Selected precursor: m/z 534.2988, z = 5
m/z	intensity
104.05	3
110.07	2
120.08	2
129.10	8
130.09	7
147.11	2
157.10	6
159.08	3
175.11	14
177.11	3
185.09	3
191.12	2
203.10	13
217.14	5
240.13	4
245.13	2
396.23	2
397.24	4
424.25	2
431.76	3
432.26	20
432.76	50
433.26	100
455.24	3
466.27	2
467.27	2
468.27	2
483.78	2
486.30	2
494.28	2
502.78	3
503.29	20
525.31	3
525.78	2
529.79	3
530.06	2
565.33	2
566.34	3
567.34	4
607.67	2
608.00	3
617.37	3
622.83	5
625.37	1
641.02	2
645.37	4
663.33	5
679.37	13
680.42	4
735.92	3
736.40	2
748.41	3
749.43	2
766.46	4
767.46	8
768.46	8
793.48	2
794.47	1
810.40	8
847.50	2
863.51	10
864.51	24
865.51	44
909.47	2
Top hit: VPHLGLMVGNMTKPVGDKPALLSHR
Confidence: highly likely, 90%
Modified residues: none | Elemental formula: C118H199N35O31S2 | Calculated monoisotopic mass: 2666.4513 Da | Bond coverage: 6 of 24 | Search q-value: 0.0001 | Order not shown by the fragments: V1-L6, G9-K13, P14-K18, P19-A20, L21-R25
Labelled peaks: [(625.37, "y5"), (793.48, "y7"), (397.24, "y7 2+"), (645.37, "y12 2+"), (607.67, "y17 3+"), (617.37, "b6"), (748.41, "b7"), (847.50, "b8"), (424.25, "b8 2+"), (494.28, "y4-H2O"), (104.05, "imm. M"), (110.07, "imm. H"), (608.00, "y17 3+ M+1")]

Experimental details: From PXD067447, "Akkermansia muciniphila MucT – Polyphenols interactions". In terms of species, the sample is from Akkermansia muciniphila ATCC BAA-835. The digest was prepared with trypsin. Fragmentation by HCD; spectra measured on Orbitrap Exploris 480.